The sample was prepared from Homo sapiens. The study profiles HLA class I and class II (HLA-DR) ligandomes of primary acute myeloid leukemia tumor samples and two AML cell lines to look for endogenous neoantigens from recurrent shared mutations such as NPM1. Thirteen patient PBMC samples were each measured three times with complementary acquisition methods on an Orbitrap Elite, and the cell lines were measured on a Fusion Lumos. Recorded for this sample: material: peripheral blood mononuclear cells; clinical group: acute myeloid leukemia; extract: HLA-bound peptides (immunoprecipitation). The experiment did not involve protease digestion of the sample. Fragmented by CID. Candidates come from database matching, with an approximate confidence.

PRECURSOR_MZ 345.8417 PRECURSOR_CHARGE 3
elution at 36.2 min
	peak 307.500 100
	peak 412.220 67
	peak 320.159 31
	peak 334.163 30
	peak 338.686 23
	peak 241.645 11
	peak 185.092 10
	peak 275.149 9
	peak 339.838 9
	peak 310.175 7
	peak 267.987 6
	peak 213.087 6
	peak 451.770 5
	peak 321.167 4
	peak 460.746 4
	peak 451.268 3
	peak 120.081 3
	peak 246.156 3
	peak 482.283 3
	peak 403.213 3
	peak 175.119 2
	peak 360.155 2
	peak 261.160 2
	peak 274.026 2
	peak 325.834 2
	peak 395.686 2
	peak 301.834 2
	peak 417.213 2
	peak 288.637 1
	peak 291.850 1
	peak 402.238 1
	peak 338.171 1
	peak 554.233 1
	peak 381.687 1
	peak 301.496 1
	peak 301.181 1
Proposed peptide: DPFGHHVAR (secure, 99%)
PTMs: none
Formula: C46H66N16O12
Precursor error: -1.3 ppm
Protein match: Nucleolar protein 9 (NOP9, Q86U38)
Species: Homo sapiens
Stretches of unproven order: H6-V7
Matched peaks: y8+++ 307.500, y7++ 412.220, y6++ 338.686, y4++ 241.645, a2 185.092, y7+++ 275.149, prec-H2O+++ 339.838, y5++ 310.175, b2 213.087, y8++ 460.746, F immonium 120.081, y2 246.156, y4 482.283, y1 175.119, b3 360.155, b7++ 395.686, b5 554.233